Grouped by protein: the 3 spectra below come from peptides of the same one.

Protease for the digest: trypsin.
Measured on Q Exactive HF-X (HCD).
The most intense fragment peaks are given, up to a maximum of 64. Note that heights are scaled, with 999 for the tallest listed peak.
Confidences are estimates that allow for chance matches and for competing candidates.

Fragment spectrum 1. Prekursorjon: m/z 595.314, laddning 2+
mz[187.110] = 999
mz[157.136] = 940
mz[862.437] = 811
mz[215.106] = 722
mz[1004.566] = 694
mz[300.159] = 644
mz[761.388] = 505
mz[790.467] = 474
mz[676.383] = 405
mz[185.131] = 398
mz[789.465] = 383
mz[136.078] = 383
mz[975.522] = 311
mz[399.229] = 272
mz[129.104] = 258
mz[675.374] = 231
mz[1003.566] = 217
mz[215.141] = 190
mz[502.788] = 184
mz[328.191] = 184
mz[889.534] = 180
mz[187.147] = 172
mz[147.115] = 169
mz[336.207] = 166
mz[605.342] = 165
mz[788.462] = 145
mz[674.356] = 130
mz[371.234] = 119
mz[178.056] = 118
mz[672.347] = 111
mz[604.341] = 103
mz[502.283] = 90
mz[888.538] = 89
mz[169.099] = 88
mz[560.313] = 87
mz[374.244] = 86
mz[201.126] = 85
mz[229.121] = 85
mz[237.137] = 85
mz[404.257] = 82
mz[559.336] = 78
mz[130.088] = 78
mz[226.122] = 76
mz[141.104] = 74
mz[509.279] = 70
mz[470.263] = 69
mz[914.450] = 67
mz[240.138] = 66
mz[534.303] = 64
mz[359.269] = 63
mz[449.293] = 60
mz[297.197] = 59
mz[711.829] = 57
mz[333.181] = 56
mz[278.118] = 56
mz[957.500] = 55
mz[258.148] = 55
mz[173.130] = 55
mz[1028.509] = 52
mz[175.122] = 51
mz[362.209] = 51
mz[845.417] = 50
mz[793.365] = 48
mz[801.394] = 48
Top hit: DVITSNGENLK
Assignment confidence: very high
Peak identities:
mz[187.110] = 999 a2
mz[157.136] = 940 none
mz[862.437] = 811 y8
mz[215.106] = 722 b2
mz[1004.566] = 694 none
mz[300.159] = 644 none
mz[761.388] = 505 y7
mz[790.467] = 474 none
mz[676.383] = 405 none
mz[185.131] = 398 none
mz[789.465] = 383 none
mz[136.078] = 383 none
mz[975.522] = 311 y9
mz[399.229] = 272 none
mz[129.104] = 258 y1-H2O
mz[675.374] = 231 none
mz[1003.566] = 217 none
mz[215.141] = 190 none
mz[502.788] = 184 none
mz[328.191] = 184 b3
mz[889.534] = 180 none
mz[187.147] = 172 none
mz[147.115] = 169 y1
mz[336.207] = 166 none
mz[605.342] = 165 none
mz[788.462] = 145 none
mz[674.356] = 130 y6
mz[371.234] = 119 none
mz[178.056] = 118 none
mz[672.347] = 111 none
mz[604.341] = 103 none
mz[502.283] = 90 none
mz[888.538] = 89 none
mz[169.099] = 88 none
mz[560.313] = 87 y5
mz[374.244] = 86 y3
mz[201.126] = 85 none
mz[229.121] = 85 none
mz[237.137] = 85 none
mz[404.257] = 82 none
mz[559.336] = 78 none
mz[130.088] = 78 y1-NH3
mz[226.122] = 76 none
mz[141.104] = 74 none
mz[509.279] = 70 none
mz[470.263] = 69 none
mz[914.450] = 67 none
mz[240.138] = 66 none
mz[534.303] = 64 none
mz[359.269] = 63 none
mz[449.293] = 60 none
mz[297.197] = 59 none
mz[711.829] = 57 none
mz[333.181] = 56 none
mz[278.118] = 56 none
mz[957.500] = 55 none
mz[258.148] = 55 none
mz[173.130] = 55 none
mz[1028.509] = 52 none
mz[175.122] = 51 none
mz[362.209] = 51 none
mz[845.417] = 50 y8-NH3
mz[793.365] = 48 none
mz[801.394] = 48 none
Apparently also in the isolation window: AIDVIAAEKEK (2+, m/z 593.85): b2 185.131, b3 300.159, b4 399.229, y3 404.257, y5 604.341, y6 675.374, y7 788.462

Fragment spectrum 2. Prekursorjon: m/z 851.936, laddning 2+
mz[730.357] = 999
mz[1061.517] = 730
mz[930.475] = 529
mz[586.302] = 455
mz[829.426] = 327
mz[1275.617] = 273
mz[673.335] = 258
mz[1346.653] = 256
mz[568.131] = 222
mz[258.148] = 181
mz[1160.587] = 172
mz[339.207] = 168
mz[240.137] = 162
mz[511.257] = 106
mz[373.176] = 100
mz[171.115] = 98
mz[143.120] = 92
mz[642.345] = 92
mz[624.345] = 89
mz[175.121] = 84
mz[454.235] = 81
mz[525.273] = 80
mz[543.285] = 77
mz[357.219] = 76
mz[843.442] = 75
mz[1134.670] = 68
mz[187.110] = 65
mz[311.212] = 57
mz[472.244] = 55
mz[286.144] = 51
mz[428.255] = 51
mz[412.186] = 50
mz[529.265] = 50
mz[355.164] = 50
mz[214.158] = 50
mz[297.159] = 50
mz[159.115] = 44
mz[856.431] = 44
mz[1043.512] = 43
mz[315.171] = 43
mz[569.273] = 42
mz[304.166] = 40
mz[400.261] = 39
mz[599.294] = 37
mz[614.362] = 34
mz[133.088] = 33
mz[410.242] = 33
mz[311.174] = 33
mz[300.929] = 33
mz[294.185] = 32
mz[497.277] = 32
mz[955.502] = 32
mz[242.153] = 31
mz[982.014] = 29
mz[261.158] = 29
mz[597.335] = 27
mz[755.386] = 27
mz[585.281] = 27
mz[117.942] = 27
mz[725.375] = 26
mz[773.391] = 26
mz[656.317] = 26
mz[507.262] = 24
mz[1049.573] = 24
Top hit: GISVADVMTVGSPGQER
Assignment confidence: very high
Peak identities:
mz[730.357] = 999 y7
mz[1061.517] = 730 y10
mz[930.475] = 529 y9
mz[586.302] = 455 y5
mz[829.426] = 327 y8
mz[1275.617] = 273 y12
mz[673.335] = 258 y6
mz[1346.653] = 256 y13
mz[568.131] = 222 none
mz[258.148] = 181 b3
mz[1160.587] = 172 y11
mz[339.207] = 168 b4-H2O
mz[240.137] = 162 b3-H2O
mz[511.257] = 106 none
mz[373.176] = 100 int SVAD
mz[171.115] = 98 b2
mz[143.120] = 92 a2
mz[642.345] = 92 none
mz[624.345] = 89 b7-H2O
mz[175.121] = 84 y1
mz[454.235] = 81 none
mz[525.273] = 80 b6-H2O
mz[543.285] = 77 b6
mz[357.219] = 76 b4
mz[843.442] = 75 none
mz[1134.670] = 68 none
mz[187.110] = 65 int SV
mz[311.212] = 57 none
mz[472.244] = 55 none
mz[286.144] = 51 int VAD
mz[428.255] = 51 b5
mz[412.186] = 50 int PGQE
mz[529.265] = 50 none
mz[355.164] = 50 none
mz[214.158] = 50 none
mz[297.159] = 50 none
mz[159.115] = 44 int SV-CO
mz[856.431] = 44 b9-H2O
mz[1043.512] = 43 y10-H2O
mz[315.171] = 43 none
mz[569.273] = 42 y5-NH3
mz[304.166] = 40 y2
mz[400.261] = 39 a5
mz[599.294] = 37 none
mz[614.362] = 34 none
mz[133.088] = 33 none
mz[410.242] = 33 b5-H2O
mz[311.174] = 33 none
mz[300.929] = 33 none
mz[294.185] = 32 none
mz[497.277] = 32 none
mz[955.502] = 32 b10-H2O
mz[242.153] = 31 none
mz[982.014] = 29 none
mz[261.158] = 29 none
mz[597.335] = 27 none
mz[755.386] = 27 b8-H2O
mz[585.281] = 27 none
mz[117.942] = 27 none
mz[725.375] = 26 none
mz[773.391] = 26 b8
mz[656.317] = 26 none
mz[507.262] = 24 none
mz[1049.573] = 24 none

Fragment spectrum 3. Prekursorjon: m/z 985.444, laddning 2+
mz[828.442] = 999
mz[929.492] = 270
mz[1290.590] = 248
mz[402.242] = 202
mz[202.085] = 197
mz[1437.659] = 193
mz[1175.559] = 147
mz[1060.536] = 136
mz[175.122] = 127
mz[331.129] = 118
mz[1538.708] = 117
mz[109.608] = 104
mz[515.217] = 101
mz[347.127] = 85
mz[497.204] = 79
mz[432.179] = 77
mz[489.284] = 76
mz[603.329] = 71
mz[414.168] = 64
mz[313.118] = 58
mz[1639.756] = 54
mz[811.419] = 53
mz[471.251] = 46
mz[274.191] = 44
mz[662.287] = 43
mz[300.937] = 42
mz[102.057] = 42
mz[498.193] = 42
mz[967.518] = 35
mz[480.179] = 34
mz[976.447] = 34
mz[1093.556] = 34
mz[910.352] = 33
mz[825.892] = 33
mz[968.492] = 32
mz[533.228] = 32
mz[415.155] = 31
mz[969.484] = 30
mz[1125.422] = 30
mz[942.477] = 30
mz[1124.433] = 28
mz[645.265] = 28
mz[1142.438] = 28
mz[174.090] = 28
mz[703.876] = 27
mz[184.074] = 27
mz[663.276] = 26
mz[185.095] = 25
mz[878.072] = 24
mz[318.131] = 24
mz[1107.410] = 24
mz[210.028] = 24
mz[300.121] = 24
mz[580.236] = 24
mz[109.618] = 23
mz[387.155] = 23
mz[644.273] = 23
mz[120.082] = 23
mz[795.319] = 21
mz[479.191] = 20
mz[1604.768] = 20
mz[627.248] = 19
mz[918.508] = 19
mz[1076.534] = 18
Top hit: NSETTFDDMTPQNSQVR
Assignment confidence: very high
Peak identities:
mz[828.442] = 999 y7
mz[929.492] = 270 y8
mz[1290.590] = 248 y11
mz[402.242] = 202 none
mz[202.085] = 197 b2
mz[1437.659] = 193 y12
mz[1175.559] = 147 y10
mz[1060.536] = 136 y9
mz[175.122] = 127 y1
mz[331.129] = 118 b3
mz[1538.708] = 117 y13
mz[109.608] = 104 none
mz[515.217] = 101 b5-H2O
mz[347.127] = 85 none
mz[497.204] = 79 none
mz[432.179] = 77 b4
mz[489.284] = 76 y4
mz[603.329] = 71 y5
mz[414.168] = 64 b4-H2O
mz[313.118] = 58 b3-H2O
mz[1639.756] = 54 y14
mz[811.419] = 53 y7-NH3
mz[471.251] = 46 none
mz[274.191] = 44 y2
mz[662.287] = 43 b6-H2O
mz[300.937] = 42 none
mz[102.057] = 42 imm(E)
mz[498.193] = 42 none
mz[967.518] = 35 none
mz[480.179] = 34 none
mz[976.447] = 34 precursor-H2O²⁺
mz[1093.556] = 34 none
mz[910.352] = 33 b8
mz[825.892] = 33 none
mz[968.492] = 32 none
mz[533.228] = 32 b5
mz[415.155] = 31 b4-NH3
mz[969.484] = 30 none
mz[1125.422] = 30 b10-NH3
mz[942.477] = 30 none
mz[1124.433] = 28 b10-H2O
mz[645.265] = 28 none
mz[1142.438] = 28 b10
mz[174.090] = 28 a2
mz[703.876] = 27 none
mz[184.074] = 27 b2-H2O
mz[663.276] = 26 b6-NH3
mz[185.095] = 25 none
mz[878.072] = 24 none
mz[318.131] = 24 int SET
mz[1107.410] = 24 none
mz[210.028] = 24 none
mz[300.121] = 24 int SET-H2O
mz[580.236] = 24 none
mz[109.618] = 23 none
mz[387.155] = 23 none
mz[644.273] = 23 none
mz[120.082] = 23 imm(F)
mz[795.319] = 21 b7
mz[479.191] = 20 none
mz[1604.768] = 20 none
mz[627.248] = 19 none
mz[918.508] = 19 none
mz[1076.534] = 18 none

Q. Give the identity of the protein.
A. 6-phospho-beta-glucosidase (KII88_03065, A0AB35FY45, Leuconostoc gelidum).

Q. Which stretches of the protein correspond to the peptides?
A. GISVADVMTVGSPGQER (30-46), NSETTFDDMTPQNSQVR (322-338), DVITSNGENLK (468-478).

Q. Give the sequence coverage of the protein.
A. A total of 45 of 478 residues (9%).